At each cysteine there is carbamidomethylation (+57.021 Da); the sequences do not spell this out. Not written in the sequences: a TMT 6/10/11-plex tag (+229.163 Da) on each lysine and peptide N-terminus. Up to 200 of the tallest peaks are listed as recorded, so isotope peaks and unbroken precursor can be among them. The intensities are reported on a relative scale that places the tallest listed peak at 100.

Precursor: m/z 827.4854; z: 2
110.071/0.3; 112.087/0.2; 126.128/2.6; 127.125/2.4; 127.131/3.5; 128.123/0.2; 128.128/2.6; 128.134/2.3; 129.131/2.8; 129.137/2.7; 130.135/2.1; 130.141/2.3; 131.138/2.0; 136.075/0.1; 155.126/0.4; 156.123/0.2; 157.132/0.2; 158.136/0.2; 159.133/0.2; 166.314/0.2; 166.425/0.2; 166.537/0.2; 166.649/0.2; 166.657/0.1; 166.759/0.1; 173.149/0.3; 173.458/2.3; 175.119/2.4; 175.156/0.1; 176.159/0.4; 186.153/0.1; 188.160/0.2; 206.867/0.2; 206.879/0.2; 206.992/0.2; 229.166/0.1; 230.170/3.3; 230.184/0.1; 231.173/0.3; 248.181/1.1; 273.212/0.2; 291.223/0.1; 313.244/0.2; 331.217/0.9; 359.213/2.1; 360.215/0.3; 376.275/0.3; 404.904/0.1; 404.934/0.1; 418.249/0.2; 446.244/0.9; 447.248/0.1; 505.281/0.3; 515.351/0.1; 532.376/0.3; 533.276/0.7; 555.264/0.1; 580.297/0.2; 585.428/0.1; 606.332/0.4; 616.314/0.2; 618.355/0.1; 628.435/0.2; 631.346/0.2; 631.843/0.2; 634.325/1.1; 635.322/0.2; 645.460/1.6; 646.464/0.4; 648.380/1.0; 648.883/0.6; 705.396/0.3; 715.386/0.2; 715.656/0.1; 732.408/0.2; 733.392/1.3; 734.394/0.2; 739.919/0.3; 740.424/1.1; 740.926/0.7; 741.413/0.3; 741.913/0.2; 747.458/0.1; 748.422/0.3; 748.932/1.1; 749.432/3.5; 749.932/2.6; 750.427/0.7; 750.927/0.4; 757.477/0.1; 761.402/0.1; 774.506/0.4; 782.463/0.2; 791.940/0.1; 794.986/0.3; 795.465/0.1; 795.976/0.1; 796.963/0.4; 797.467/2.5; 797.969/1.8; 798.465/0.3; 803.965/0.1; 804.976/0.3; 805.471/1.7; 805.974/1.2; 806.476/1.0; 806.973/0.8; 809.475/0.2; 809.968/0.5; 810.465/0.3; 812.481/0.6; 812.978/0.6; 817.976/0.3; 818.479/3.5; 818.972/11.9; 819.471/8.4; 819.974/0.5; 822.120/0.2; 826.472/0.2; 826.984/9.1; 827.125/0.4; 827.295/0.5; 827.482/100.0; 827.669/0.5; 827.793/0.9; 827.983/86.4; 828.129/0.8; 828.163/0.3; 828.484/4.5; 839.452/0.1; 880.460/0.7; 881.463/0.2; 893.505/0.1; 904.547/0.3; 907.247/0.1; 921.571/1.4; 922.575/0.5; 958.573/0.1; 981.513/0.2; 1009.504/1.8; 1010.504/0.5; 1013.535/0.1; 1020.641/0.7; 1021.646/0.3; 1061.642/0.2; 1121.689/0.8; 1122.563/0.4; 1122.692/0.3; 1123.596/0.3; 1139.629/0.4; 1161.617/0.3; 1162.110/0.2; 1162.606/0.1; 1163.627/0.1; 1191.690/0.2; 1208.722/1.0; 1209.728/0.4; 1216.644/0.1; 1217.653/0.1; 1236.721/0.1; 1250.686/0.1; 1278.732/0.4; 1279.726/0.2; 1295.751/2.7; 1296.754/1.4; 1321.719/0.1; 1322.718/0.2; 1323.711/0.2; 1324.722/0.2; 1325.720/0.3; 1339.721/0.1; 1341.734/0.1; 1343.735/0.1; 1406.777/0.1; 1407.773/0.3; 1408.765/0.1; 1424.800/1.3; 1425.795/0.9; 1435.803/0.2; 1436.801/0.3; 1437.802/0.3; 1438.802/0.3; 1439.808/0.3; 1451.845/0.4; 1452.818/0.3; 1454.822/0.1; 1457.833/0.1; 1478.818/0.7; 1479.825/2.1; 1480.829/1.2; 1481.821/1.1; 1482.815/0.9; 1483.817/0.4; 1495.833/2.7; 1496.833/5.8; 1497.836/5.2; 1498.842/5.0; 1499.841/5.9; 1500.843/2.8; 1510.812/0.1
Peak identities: 175.119 is y1 +R | 532.376 is y2 +K | 645.460 is y3 +L | 774.506 is y4 +E | 921.571 is y5 +F | 1020.641 is y6 +V | 1121.689 is y7 +T | 1208.722 is y8 +S | 1295.751 is y9 +S | 648.380 is y9 2+ | 359.213 is b1 +E | 446.244 is b2 +S | 533.276 is b3 +S | 634.325 is b4 +T | 733.392 is b5 +V | 880.460 is b6 +F | 1009.504 is b7 +E | 740.424 is b9 2+ +LK | 515.351 is y2-NH3 | 628.435 is y3-NH3 | 757.477 is y4-NH3 | 904.547 is y5-NH3 | 1191.690 is y8-NH3 | 1278.732 is y9-NH3 | 616.314 is b4-H2O | 715.386 is b5-H2O | 331.217 is a1 | 418.249 is a2 | 505.281 is a3 | 606.332 is a4 | 705.396 is a5 | 981.513 is a7 | 818.479 is prec-H2O 2+ | 818.972 is prec-NH3 2+ | 827.482 is prec 2+ | 747.458 is int FELK | 112.087 is imm. R-NH3 | 230.170 is intact tag | 126.128 is reporter ion | 127.125 is reporter ion | 127.131 is reporter ion | 128.123 is reporter ion | 128.128 is reporter ion | 128.134 is reporter ion | 129.131 is reporter ion | 129.137 is reporter ion | 130.135 is reporter ion | 130.141 is reporter ion | 131.138 is reporter ion | 231.173 is intact tag isotope | 360.215 is b1 isotope | 447.248 is b2 isotope | 646.464 is y3 isotope | 648.883 is y9 2+ isotope | 734.394 is b5 isotope | 740.926 is b9 2+ isotope | 819.471 is prec-NH3 2+ isotope | 819.974 is prec-NH3 2+ 2nd isotope | 827.983 is prec 2+ isotope | 828.484 is prec 2+ 2nd isotope | 881.463 is b6 isotope | 922.575 is y5 isotope | 1010.504 is b7 isotope | 1021.646 is y6 isotope | 1122.692 is y7 isotope | 1209.728 is y8 isotope | 1279.726 is y9-NH3 isotope | 1296.754 is y9 isotope
Match: ESSTVFELKR (0.99)
Chemical formula: C68[13C]8H126N16[15N]2O22
Precursor mass error: +3.6 ppm
Explained intensity: 75%
Bonds covered: 9 of 9
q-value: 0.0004
Taxon: Homo sapiens
Neutral mass: 1652.956 Da
Order not shown by the fragments: none

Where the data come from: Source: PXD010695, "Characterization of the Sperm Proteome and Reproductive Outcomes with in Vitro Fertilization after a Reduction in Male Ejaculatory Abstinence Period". Sample organism: Homo sapiens. Experimental condition: material: sperm from semen; clinical group: normal. Protease for the digest: trypsin. Acquisition details: instrument Orbitrap Fusion, fragmentation HCD.